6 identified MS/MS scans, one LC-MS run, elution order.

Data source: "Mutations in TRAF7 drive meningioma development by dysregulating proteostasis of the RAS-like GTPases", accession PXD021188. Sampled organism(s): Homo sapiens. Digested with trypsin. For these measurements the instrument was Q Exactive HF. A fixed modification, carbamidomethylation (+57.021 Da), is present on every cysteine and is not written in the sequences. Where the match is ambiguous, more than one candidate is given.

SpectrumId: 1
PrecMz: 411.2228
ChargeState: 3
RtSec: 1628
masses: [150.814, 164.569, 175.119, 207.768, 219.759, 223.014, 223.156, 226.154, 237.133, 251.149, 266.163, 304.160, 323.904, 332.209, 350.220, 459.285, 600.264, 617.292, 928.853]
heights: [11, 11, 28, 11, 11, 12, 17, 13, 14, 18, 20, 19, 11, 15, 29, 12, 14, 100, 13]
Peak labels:
y1	175.119
y2	304.160
y5	617.292
b2	251.149
b3	350.220
y5-NH3	600.264
b3-H2O	332.209
a2	223.156
internal KP	226.154
internal VH	237.133
internal HK	266.163
Candidate peptides:
- HLVHKPSEER: 99%
Elemental formula: C53H86N18O16 | Bonds covered: 5 of 9

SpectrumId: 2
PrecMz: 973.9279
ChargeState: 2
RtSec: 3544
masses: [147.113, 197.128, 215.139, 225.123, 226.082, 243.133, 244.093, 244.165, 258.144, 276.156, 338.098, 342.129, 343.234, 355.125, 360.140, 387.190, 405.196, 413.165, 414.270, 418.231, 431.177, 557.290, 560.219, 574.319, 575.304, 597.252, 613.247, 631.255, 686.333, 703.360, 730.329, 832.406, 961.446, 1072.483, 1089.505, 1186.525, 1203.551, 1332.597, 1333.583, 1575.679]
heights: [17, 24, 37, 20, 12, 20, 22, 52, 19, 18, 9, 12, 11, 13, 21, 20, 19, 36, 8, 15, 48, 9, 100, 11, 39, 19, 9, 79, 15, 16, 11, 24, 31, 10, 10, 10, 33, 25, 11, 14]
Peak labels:
y1	147.113
y2	276.156
y3	405.196
y5	575.304
y6	703.360
y7	832.406
y8	961.446
y9	1089.505
y10	1203.551
y11	1332.597
y13	1575.679
b2	243.133
y2-H2O	258.144
y3-H2O	387.190
y5-H2O	557.290
y6-NH3	686.333
y9-NH3	1072.483
y10-NH3	1186.525
b2-H2O	225.123
b5-H2O	597.252
a2	215.139
internal EN-H2O	226.082
internal EN	244.093
Candidate peptides:
- ELENEENQEEQGLEEK: 99%
Elemental formula: C78H123N21O37 | Bonds covered: 12 of 15

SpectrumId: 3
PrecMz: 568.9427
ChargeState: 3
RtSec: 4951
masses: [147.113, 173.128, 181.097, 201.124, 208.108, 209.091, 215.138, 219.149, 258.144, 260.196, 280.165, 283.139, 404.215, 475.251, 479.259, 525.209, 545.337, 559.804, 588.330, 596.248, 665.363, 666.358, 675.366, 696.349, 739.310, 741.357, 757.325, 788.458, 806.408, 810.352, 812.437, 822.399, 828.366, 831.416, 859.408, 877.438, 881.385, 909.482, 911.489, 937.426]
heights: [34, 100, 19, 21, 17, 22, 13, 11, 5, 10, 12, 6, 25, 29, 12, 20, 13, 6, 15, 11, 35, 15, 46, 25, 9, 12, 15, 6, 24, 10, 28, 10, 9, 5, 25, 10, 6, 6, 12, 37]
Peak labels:
y1	147.113
y4	404.215
y5	475.251
y6	588.330
y7	675.366
y8	806.408
y9	877.438
b8	757.325
b9	828.366
y2-H2O	258.144
b2-H2O	208.108
b2-NH3	209.091
b5-NH3	525.209
b6-NH3	596.248
b8-H2O	739.310
b9-H2O	810.352
b10-H2O	881.385
internal SL-CO	173.128
internal SL	201.124
Candidate peptides:
- QPMNAASGAAMSLAGAEK: 90%
Elemental formula: C69H117N21O25S2 | Bonds covered: 8 of 17

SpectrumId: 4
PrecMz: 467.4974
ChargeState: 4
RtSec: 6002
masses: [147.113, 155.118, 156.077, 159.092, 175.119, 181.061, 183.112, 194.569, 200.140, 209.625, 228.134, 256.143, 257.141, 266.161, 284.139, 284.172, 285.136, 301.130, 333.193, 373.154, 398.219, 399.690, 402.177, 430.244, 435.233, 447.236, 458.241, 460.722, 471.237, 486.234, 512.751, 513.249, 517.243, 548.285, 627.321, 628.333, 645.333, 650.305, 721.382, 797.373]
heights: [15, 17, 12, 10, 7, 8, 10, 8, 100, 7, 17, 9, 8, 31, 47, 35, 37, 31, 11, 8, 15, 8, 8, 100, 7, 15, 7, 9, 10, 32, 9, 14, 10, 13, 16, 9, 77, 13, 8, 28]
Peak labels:
y1	147.113
y2	284.172
y3	447.236
y4	548.285
y5	645.333
b2	228.134
b8++	512.751
y2-H2O	266.161
y5-H2O	627.321
y8-NH3++	471.237
a2	200.140
internal IFH	398.219
internal TYH	402.177
Candidate peptides:
- NIFHLFHDVVPTYHK: 99%
Elemental formula: C90H127N23O21 | Bonds covered: 7 of 14

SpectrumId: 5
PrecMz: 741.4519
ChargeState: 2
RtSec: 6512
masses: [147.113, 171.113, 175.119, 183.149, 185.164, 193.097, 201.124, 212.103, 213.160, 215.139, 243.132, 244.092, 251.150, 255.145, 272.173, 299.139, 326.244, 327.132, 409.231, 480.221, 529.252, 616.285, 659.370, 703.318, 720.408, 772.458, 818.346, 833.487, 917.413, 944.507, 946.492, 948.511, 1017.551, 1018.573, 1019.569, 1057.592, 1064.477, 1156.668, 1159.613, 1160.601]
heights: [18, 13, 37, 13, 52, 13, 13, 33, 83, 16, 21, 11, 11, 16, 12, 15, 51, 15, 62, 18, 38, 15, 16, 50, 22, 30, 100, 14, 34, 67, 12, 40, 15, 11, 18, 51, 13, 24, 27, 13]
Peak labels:
y1	175.119
y3	409.231
y5	659.370
y6	772.458
y8	944.507
y9	1057.592
y10	1156.668
b2	213.160
b3	326.244
a2	185.164
internal LG	171.113
internal LH	251.150
Candidate peptides:
- LVLVLGDLHIPHR: 99%
Elemental formula: C69H116N20O16 | Bonds covered: 8 of 12

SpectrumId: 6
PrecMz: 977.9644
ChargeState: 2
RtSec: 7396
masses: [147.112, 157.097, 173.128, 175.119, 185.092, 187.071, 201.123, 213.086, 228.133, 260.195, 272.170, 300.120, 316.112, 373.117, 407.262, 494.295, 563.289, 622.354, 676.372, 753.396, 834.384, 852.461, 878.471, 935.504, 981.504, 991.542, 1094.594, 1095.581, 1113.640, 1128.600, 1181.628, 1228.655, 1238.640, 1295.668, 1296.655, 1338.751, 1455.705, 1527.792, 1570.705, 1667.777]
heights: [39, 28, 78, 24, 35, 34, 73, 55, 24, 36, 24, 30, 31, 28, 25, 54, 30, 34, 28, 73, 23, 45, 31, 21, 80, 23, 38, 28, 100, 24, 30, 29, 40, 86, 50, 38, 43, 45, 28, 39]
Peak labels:
y1	147.112
y2	260.195
y3	407.262
y4	494.295
y5	622.354
y6	753.396
y7	852.461
y8	981.504
y9	1094.594
y10	1181.628
y11	1238.640
y12	1295.668
y13	1455.705
y14	1570.705
y15	1667.777
y15++	834.384
b2	201.123
a2	173.128
internal SP-CO	157.097
internal SP	185.092
internal PD	213.086
internal SPD	300.120
internal PDC	373.117
Candidate peptides:
- SLSPDCGGSIEVMQSFLK: 99%
Elemental formula: C83H135N21O29S2 | Bonds covered: 16 of 17